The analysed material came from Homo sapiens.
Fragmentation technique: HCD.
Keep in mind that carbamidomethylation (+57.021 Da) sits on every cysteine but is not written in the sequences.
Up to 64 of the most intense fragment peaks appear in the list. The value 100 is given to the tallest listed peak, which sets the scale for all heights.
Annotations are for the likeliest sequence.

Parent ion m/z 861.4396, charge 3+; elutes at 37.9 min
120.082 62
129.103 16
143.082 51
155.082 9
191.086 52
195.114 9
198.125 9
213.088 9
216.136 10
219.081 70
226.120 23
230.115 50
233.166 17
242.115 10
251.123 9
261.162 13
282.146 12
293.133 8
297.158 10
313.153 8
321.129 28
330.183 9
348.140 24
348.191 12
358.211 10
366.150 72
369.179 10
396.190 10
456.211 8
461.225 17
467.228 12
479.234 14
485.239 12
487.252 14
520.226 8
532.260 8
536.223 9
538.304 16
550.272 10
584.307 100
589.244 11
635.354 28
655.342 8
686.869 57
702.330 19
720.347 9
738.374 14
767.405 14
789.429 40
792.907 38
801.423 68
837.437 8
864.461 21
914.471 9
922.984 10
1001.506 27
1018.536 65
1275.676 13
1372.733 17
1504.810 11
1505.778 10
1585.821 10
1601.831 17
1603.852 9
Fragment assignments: 230.115 y2+ +PN, 358.211 y3+ +K, 767.405 y7+, 864.461 y8+ +P, 1018.536 y10+ +PG, 1601.831 y16+, 801.423 y16++, 922.984 y19++ +ATA, 219.081 b2+ +SM, 366.150 b3+ +F, 479.234 b4+ +L, 213.088 y2-NH3+, 1001.506 y10-NH3+, 792.907 y16-NH3++, 914.471 y19-NH3++, 348.140 b3-H2O+, 461.225 b4-H2O+, 720.347 b7-H2O+, 191.086 a2+, 143.082 int. AA, 155.082 int. PG, 195.114 int. PP, 198.125 int. PQ-CO, 216.136 int. SK, 226.120 int. PQ, 233.166 int. FL-CO, 261.162 int. FL, 282.146 int. PPS, 313.153 int. PQS, 330.183 int. FLS-H2O, 348.191 int. FLS, 369.179 int. PPSS, 456.211 int. PPSSS, 487.252 int. PSSSK, 538.304 int. PPQSK, 584.307 int. PPSSSK, 635.354 int. PPPQSK, 120.082 imm(F)
Assignment: SMFLSTAATAPPSSSKPGPPPQSKPN (confidence 0.90)
Precursor mass error: +4.8 ppm | Explained intensity: 73% | Backbone bonds with an ion: 10 of 25 | Organism: Homo sapiens | Observed mass: 2581.297 Da